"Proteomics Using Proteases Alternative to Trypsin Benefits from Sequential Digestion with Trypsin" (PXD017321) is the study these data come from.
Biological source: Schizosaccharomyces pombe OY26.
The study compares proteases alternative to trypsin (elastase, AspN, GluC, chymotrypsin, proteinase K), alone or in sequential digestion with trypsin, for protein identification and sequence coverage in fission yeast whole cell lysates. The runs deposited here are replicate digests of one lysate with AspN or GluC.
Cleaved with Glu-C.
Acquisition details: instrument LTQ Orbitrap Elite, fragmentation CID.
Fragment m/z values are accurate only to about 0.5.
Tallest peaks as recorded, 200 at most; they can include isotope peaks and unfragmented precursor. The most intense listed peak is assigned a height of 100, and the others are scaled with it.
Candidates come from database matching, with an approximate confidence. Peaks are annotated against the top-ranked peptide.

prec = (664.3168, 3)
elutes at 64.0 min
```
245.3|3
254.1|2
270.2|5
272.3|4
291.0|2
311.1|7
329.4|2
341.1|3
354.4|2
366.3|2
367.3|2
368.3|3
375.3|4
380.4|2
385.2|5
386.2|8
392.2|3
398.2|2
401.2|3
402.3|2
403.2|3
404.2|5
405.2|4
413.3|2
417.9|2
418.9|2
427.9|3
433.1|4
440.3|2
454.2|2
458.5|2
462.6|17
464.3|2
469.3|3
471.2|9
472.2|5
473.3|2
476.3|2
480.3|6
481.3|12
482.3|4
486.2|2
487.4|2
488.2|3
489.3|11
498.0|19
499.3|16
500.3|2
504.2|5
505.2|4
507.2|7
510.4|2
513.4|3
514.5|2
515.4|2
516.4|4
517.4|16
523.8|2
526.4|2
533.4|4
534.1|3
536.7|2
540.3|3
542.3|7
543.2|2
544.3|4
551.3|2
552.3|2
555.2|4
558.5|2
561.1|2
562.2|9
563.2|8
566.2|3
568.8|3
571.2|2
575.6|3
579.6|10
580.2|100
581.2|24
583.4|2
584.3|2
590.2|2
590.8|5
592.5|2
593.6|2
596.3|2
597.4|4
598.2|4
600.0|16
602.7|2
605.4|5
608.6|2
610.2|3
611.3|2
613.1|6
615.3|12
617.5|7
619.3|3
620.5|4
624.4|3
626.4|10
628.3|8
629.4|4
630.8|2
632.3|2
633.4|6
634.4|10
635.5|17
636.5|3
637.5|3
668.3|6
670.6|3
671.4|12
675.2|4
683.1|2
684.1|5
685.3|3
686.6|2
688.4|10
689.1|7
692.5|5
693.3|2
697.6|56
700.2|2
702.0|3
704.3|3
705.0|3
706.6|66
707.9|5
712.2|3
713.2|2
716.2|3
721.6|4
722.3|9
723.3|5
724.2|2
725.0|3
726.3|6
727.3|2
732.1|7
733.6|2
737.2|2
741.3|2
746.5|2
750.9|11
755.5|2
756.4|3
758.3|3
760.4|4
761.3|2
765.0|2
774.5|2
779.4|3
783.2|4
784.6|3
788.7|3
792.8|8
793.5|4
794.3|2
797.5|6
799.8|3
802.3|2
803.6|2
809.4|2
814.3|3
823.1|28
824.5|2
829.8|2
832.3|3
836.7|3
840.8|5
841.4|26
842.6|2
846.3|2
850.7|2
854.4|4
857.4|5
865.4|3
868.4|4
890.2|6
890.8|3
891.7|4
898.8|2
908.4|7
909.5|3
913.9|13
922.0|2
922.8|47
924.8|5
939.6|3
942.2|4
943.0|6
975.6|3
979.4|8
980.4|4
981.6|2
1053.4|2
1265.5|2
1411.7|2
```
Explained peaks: y2 = 311.1, b5 = 413.3, b11^2 = 471.2, b12-H2O^2 = 498.0, y5-H2O = 562.2, y5 = 580.2, y5+i = 581.2, b14^2 = 600.0, b7 = 615.3, b15-H2O^2 = 626.4, b15^2 = 635.5, b17-H2O^2 = 697.6, b17^2 = 706.6, y7 = 722.3, y7+i = 723.3, b20^2 = 841.4, b10 = 854.4, y9 = 908.4, y9+i = 909.5, b21-NH3^2 or b21-H2O^2 = 913.9, b21^2 = 922.8, y10 = 979.4, y10+i = 980.4, b17 = 1411.7
Best hit: AAAKATTPAASAADAAAPGDYE
Match probability: 99%
Close rivals: none
Calculated mass: 1989.9280 Da; Precursor mass error: +0.3 ppm; Intensity explained: 41%; Protein match: Dihydrolipoyllysine-residue acetyltransferase component of pyruvate dehydrogenase complex, mitochondrial (lat1, O59816); Measured neutral mass: 1989.929 Da